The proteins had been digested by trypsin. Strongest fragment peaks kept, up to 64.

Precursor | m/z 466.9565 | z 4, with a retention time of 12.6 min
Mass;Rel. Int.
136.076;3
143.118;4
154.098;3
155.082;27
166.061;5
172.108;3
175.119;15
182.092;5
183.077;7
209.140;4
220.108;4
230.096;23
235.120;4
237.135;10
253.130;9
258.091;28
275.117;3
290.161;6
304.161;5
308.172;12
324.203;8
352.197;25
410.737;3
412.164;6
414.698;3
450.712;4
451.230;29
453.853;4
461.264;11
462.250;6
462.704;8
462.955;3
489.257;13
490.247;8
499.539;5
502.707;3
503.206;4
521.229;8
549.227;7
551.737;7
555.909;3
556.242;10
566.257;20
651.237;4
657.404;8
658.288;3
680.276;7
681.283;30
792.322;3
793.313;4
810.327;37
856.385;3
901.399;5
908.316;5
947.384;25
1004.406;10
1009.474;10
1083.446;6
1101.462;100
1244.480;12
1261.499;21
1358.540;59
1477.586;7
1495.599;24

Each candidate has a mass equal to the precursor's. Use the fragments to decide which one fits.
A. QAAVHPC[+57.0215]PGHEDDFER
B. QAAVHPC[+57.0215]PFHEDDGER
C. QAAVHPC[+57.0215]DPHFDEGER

QAAVHPC[+57.0215]PGHEDDFER, choice A.

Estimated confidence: 99%
Fragment assignments: int(PG) 155.082, a2 172.108, y1 175.119, b2-H2O 182.092, b2-NH3 183.077, int(VH-CO) 209.140, int(PC[+57.0215]-CO) 230.096, int(HP) 235.120, int(VH) 237.135, b3-H2O 253.130, int(PC[+57.0215]) 258.091, y4-NH3^2 275.117, y2 304.161, int(AVH) 308.172, b4-H2O 352.197, int(PC[+57.0215]PG) 412.164, b9-H2O^2 450.712, y3 451.230, parent-NH3^4 462.704, parent-NH3^4+i 462.955, b5-H2O 489.257, y8^2 502.707, y4-NH3 549.227, y14^3 555.909, y4 566.257, int(PGHEDD) 651.237, y5 681.283, y6-H2O 792.322, y6 810.327, b9-NH3 901.399, y7 947.384, y8 1004.406, y9-H2O 1083.446, y9 1101.462, y10 1261.499, y11 1358.540, y12-H2O 1477.586, y12 1495.599